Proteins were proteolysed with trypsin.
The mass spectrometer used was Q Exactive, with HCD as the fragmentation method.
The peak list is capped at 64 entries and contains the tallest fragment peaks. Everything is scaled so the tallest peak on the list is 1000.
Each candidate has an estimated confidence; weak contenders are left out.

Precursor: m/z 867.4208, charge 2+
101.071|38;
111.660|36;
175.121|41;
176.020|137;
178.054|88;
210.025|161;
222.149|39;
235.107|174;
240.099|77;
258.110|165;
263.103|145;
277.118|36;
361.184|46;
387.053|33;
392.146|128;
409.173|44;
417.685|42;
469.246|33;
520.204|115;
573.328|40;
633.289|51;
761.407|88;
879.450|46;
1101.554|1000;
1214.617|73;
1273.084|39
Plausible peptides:
#1 DFEQLPAGDSTLVGER, 99%
Molecular formula: C74H116N20O28
Monoisotopic mass: 1732.8268 Da
Explained intensity: 76%
Bond coverage: 8 of 15
Precursor neutral mass: 1732.827 Da
Order taken from the database: D1-F2, P6-D9, S10-T11, L12-V13, G14-E15
Explained peaks: 101.071 is imm Q | 175.121 is y1 | 235.107 is a2 | 240.099 is int. EQ-H2O | 258.110 is int. EQ | 263.103 is b2 | 277.118 is int. FE | 361.184 is y3 | 392.146 is b3 | 520.204 is b4 | 573.328 is y5 | 633.289 is b5 | 761.407 is y7 | 1101.554 is y11 | 1214.617 is y12